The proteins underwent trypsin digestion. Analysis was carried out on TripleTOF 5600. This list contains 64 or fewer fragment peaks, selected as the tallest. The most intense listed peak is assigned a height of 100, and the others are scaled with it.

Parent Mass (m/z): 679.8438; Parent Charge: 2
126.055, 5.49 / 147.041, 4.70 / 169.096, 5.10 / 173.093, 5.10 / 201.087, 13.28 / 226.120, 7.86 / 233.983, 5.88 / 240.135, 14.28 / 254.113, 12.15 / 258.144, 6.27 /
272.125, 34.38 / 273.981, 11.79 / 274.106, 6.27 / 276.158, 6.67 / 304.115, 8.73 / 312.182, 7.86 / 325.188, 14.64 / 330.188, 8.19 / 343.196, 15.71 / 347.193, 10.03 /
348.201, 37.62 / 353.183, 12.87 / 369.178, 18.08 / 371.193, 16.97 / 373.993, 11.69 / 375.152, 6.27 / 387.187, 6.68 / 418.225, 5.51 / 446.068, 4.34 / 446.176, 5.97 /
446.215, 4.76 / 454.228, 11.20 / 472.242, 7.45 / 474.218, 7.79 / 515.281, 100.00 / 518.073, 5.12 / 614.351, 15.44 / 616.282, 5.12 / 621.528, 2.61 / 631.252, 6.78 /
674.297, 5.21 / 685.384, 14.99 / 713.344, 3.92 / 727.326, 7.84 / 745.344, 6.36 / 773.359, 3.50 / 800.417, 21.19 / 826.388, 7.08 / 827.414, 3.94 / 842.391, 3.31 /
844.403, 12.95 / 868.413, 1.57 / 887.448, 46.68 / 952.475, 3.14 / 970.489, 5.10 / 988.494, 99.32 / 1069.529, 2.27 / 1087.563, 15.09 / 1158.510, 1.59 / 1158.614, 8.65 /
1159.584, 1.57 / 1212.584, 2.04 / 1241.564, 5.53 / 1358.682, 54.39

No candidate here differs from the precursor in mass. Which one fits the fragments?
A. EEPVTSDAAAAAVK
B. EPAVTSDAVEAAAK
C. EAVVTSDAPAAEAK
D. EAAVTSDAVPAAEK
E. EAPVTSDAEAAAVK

D (EAAVTSDAVPAAEK). b and y ions matched in the spectrum: 1 for A, 2 for B, 6 for C, 20 for D and 4 for E.

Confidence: firm, 99%
Peak labels: 169.096 (internal PA) | 173.093 (a2) | 201.087 (b2) | 240.135 (internal PAA) | 254.113 (b3-H2O) | 258.144 (y2-H2O) | 272.125 (b3) | 274.106 (internal SDA) | 276.158 (y2) | 304.115 (internal TSD) | 343.196 (y7++) | 347.193 (y3) | 353.183 (b4-H2O) | 369.178 (internal PAAE) | 371.193 (b4) | 375.152 (internal TSDA) | 418.225 (y4) | 454.228 (b5-H2O) | 472.242 (b5) | 515.281 (y5) | 614.351 (y6) | 674.297 (b7) | 685.384 (y7) | 727.326 (b8-H2O) | 745.344 (b8) | 800.417 (y8) | 826.388 (b9-H2O) | 844.403 (b9) | 887.448 (y9) | 970.489 (y10-H2O) | 988.494 (y10) | 1087.563 (y11) | 1158.614 (y12) | 1212.584 (b13) | 1358.682 (parent)